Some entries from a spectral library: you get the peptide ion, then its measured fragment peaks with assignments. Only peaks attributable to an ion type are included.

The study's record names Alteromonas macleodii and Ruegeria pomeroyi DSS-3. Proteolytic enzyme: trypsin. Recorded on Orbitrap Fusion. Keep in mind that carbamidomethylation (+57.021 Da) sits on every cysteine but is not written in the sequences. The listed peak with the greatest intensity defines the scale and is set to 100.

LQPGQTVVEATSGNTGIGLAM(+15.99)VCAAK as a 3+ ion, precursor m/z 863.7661
201.12 11 y2-NH3
214.15 5 a2
218.15 14 y2
225.12 32 b2-NH3
228.13 9 int. GIG
242.15 80 b2
283.14 49 int. QPG
289.19 17 y3
384.19 21 int. PGQT
449.22 48 y4
483.26 32 int. PGQTV
524.28 5 b5
525.28 5 y10++
548.29 29 y5
582.32 33 int. PGQTVV
631.32 12 y6-CH4SO
695.32 24 y6
702.36 27 y7-CH4SO
724.40 12 b7
766.36 56 y7
823.46 12 b8
872.47 51 y9-CH4SO
879.44 12 y8
936.46 100 y9
1042.57 17 y11-CH4SO
1049.54 16 y10
1097.54 23 y22++
1106.57 38 y11
1207.61 10 y12
1466.71 5 b15-NH3
Estimated confidence: 90%

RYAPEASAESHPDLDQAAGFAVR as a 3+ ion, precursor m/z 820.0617
175.12 50 y1
298.14 8 int. APE
326.17 6 int. PDL
391.21 7 b3
441.20 15 int. PDLD
549.31 9 y5
591.28 6 b11-H2O++
591.77 7 b11-NH3++
600.28 16 b11++
617.30 5 b5
620.35 17 y6
630.32 26 y12++
691.38 16 y7
698.86 13 y13++
706.32 19 b13++
742.36 17 y14++
802.42 6 y8-NH3
814.39 26 prec-NH3+++
846.42 6 b8
934.48 17 y9
975.46 20 b9
976.47 22 b9 isotope
1034.51 18 y20++
1044.47 17 b10-H2O
1047.56 24 y10
1062.49 50 b10
1162.58 7 y11
1171.56 14 a11
1199.55 34 b11
1259.64 100 y12
1278.59 7 b12-H2O
Estimated confidence: 99%